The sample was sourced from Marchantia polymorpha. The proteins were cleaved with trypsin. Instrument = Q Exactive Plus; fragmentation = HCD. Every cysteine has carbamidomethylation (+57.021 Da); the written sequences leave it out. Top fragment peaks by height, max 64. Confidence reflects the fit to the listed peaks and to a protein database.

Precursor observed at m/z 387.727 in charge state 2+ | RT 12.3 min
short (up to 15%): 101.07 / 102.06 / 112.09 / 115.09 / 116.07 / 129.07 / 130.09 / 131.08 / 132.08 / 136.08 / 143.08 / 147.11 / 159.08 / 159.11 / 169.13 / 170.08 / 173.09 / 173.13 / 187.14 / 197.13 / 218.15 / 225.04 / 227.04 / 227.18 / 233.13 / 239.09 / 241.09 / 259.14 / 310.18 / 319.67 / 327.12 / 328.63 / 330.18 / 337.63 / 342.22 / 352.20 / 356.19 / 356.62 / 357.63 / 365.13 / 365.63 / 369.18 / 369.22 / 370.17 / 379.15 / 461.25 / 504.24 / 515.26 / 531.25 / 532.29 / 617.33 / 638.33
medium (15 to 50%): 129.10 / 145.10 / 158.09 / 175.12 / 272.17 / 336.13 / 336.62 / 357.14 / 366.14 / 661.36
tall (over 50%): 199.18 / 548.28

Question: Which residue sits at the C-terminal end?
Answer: Arginine, R.

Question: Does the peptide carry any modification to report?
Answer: No, none.

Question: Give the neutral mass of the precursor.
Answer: By the relation M = (m/z − 1.00728) × 2, M is 773.439 Da.

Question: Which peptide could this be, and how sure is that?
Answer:
#1 IISNATR	0.95

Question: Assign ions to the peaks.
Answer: 112.09 is Imm-R-NH3; 158.09 is y1-NH3; 175.12 is y1; 199.18 is a2; 227.18 is b2; 259.14 is y2-NH3; 330.18 is y3-NH3; 461.25 is y4; 531.25 is y5-NH3; 548.28 is y5; 661.36 is y6